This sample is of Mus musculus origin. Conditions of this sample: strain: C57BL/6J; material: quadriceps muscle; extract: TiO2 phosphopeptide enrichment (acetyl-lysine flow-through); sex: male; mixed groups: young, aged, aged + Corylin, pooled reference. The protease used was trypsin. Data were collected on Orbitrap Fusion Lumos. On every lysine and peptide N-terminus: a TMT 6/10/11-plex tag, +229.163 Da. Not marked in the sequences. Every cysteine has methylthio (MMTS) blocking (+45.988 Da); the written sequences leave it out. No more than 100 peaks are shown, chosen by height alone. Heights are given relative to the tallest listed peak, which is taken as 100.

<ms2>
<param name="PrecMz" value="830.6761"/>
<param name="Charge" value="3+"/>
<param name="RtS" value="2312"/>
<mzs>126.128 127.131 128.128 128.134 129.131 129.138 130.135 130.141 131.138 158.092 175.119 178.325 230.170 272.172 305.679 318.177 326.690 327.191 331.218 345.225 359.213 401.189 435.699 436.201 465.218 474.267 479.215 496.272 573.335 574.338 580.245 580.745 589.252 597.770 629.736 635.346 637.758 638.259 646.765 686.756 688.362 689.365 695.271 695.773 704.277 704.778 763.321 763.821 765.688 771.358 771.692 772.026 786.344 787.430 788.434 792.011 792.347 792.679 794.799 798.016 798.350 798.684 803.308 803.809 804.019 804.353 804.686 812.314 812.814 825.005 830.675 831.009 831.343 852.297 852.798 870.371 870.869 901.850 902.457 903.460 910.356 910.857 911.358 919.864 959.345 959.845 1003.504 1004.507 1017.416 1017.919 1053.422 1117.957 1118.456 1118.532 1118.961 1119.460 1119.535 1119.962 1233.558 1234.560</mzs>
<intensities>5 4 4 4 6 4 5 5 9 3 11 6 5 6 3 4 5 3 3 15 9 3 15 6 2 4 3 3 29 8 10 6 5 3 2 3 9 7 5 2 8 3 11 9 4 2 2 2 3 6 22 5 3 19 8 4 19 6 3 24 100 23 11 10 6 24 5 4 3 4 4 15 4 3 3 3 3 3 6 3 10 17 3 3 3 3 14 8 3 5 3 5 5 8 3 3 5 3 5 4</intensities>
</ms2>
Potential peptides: {"EHRCS[Phospho]SSDDDTDVDVEGLR": "about even, 50%", "EHRCSS[Phospho]SDDDTDVDVEGLR": "about even, 45%"}
Same sequence; the site is what is uncertain.
Interpreted peaks, taking the likeliest candidate: 126.128 -> tag reporter, 127.131 -> tag reporter, 128.128 -> tag reporter, 128.134 -> tag reporter, 129.131 -> tag reporter, 129.138 -> tag reporter, 130.135 -> tag reporter, 130.141 -> tag reporter, 131.138 -> tag reporter, 158.092 -> y1-NH3, 175.119 -> y1, 230.170 -> intact tag, 318.177 -> b3-NH3²⁺, 326.690 -> b3²⁺, 327.191 -> b3²⁺ iso1, 331.218 -> a1, 345.225 -> y3, 359.213 -> b1, 401.189 -> b4²⁺, 435.699 -> b5-H3PO4²⁺, 436.201 -> b5-H3PO4²⁺ iso1, 474.267 -> y4, 479.215 -> b6-H3PO4²⁺, 496.272 -> b2, 573.335 -> y5, 574.338 -> y5 iso1, 580.245 -> b8-H3PO4²⁺, 580.745 -> b8-H3PO4²⁺ iso1, 635.346 -> b3-NH3, 637.758 -> b9-H3PO4²⁺, 638.259 -> b9-H3PO4²⁺ iso1, 688.362 -> y6, 689.365 -> y6 iso1, 695.271 -> b10-H3PO4²⁺, 695.773 -> b10-H3PO4²⁺ iso1, 787.430 -> y7, 788.434 -> y7 iso1, 798.016 -> prec-H3PO4³⁺, 803.308 -> b12-H3PO4²⁺, 803.809 -> b12-H3PO4²⁺ iso1, 825.005 -> prec-NH3³⁺, 830.675 -> prec³⁺, 852.297 -> b12²⁺, 852.798 -> b12²⁺ iso1, 902.457 -> y8, 903.460 -> y8 iso1, 910.356 -> b14-H3PO4²⁺, 910.857 -> b14-H3PO4²⁺ iso1, 911.358 -> b14-H3PO4²⁺ iso2, 959.345 -> b14²⁺, 959.845 -> b14²⁺ iso1, 1003.504 -> y9, 1004.507 -> y9 iso1, 1017.416 -> y18-H3PO4²⁺, 1017.919 -> y18-H3PO4²⁺ iso1, 1118.532 -> y10, 1119.535 -> y10 iso1, 1233.558 -> y11, 1234.560 -> y11 iso1